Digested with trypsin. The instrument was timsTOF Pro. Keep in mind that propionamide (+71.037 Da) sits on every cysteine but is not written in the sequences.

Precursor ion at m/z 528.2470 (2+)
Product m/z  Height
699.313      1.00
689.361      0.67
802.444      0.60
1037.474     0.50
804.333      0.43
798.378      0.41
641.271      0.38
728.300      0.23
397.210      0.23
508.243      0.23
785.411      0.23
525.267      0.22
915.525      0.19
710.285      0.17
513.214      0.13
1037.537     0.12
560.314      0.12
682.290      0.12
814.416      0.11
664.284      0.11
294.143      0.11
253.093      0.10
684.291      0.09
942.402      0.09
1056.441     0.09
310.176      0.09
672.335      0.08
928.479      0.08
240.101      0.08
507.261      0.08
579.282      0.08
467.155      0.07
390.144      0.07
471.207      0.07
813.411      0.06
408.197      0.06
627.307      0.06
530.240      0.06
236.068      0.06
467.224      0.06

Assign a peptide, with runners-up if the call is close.
QEVCQSYK, 0.99

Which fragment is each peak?
y2	310.176
y3	397.210
y4	525.267
y5	699.313
y6	798.378
y4-H2O	507.261
y4-NH3	508.243
y5-NH3	682.290
b2-H2O	240.101
b4-H2O	513.214
b5-H2O	641.271
b6-H2O	728.300
int. CQS	390.144

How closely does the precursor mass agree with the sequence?
Calculated m/z 528.2449 implies an error of +3.9 ppm.